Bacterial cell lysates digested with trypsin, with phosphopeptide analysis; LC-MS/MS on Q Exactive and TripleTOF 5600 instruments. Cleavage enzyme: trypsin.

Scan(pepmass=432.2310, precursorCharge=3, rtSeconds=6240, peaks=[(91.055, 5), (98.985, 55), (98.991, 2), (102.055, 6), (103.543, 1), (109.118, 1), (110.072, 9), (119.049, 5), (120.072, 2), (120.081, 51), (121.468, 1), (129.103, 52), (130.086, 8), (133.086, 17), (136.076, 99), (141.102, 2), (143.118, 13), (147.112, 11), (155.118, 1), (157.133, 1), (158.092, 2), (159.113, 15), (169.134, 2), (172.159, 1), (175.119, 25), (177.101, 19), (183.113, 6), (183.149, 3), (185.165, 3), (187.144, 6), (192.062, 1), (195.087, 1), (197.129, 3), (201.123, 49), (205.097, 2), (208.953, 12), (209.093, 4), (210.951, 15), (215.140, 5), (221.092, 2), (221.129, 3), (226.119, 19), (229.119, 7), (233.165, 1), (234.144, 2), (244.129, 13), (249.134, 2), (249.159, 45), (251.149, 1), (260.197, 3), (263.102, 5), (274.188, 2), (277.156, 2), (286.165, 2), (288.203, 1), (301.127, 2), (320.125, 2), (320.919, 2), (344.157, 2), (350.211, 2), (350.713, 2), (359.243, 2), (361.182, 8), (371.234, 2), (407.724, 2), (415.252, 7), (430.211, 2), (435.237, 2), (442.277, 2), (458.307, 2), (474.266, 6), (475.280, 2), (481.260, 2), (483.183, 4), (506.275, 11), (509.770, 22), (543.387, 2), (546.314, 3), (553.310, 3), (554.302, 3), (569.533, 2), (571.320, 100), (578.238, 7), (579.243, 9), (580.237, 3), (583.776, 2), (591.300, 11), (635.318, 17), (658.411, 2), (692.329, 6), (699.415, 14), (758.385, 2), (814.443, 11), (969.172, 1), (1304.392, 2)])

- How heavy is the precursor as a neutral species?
  Using (m/z − 1.00728) × 3, the mass is 1293.671 Da.

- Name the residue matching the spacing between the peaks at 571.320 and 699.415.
  The residue matching the gap of 128.095 is lysine (K), residue mass 128.095.

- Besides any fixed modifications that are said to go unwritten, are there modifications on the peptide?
  No, none to report.

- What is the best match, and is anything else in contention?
  LYGFDKPIGER (99%)

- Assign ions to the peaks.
  102.055 -> immonium E | 120.081 -> immonium F | 136.076 -> immonium Y | 158.092 -> y1-NH3 | 175.119 -> y1 | 177.101 -> int. GF-CO | 205.097 -> int. GF | 221.092 -> int. YG | 244.129 -> int. DK | 249.159 -> a2 | 263.102 -> int. FD | 277.156 -> b2 | 286.165 -> y5²⁺ | 320.125 -> int. GFD | 344.157 -> y3-NH3 | 350.211 -> y6²⁺ | 361.182 -> y3 | 407.724 -> y7²⁺ | 474.266 -> y4 | 481.260 -> y8²⁺ | 509.770 -> y9²⁺ | 553.310 -> y5-H2O | 571.320 -> y5 | 591.300 -> y10²⁺ | 699.415 -> y6 | 814.443 -> y7

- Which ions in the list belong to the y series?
  y1, y3, y4, y5, y6, y7, y8, y9 and y10.

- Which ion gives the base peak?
  That peak, m/z 571.320, is y5: the last 5 residues (PIGER), charge 1+.